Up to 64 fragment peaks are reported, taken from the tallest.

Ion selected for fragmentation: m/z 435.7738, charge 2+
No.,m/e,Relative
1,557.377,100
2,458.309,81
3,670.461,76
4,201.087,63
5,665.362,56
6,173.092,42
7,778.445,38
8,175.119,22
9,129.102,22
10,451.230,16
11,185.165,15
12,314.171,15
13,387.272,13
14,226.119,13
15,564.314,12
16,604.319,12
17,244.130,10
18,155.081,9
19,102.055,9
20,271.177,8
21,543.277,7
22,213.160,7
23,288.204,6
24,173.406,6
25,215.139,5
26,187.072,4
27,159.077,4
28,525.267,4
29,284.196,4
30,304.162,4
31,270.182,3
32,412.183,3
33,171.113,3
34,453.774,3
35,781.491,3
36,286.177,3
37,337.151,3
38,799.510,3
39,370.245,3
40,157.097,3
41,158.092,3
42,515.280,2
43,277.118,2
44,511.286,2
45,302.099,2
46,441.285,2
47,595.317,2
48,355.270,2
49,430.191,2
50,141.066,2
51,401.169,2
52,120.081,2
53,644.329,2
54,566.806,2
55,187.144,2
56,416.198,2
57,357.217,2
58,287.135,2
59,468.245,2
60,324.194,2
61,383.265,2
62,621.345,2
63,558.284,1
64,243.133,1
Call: AEIVAVLR
Reliability: confident, 99%
Mods: none | Calculated monoisotopic mass: 869.5335 Da | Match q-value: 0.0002 | Protein match: Putative cytochrome P450 124 (FEAC_27970, A0A0D8FT83) | Location: 384-391 | Taxon: Ferrimicrobium acidiphilum | Precursor neutral mass: 869.533 Da
Peak assignments: y1 at 175.119 | y2 at 288.204 | y3 at 387.272 | y4 at 458.309 | y5 at 557.377 | y6 at 670.461 | y7 at 799.510 | b2 at 201.087 | b3 at 314.171 | y1-NH3 at 158.092 | y2-NH3 at 271.177 | y3-NH3 at 370.245 | y4-NH3 at 441.285 | y7-H2O at 781.491 | a2 at 173.092 | a3 at 286.177 | int(VA) at 171.113 | int(IV-CO) at 185.165 | int(IV) at 213.160 | int(EI-CO) at 215.139 | int(EI) at 243.133 | int(VAV) at 270.182 | int(IVA) at 284.196 | int(IVAV) at 383.265 | imm E at 102.055
Probably mixed in: VGEDKITLFER/3 at m/z 436.24, with b2 at 157.097 | y2 at 304.162 | b4 at 401.169 | y3 at 451.230 | y4 at 564.314 | y5 at 665.362 | y6 at 778.445

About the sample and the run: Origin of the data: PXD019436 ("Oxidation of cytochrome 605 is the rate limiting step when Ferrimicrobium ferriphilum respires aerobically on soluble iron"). Species of origin: Ferrimicrobium acidiphilum DSM 19497. The digesting enzyme was trypsin. Fragmentation by HCD; spectra measured on Orbitrap Fusion.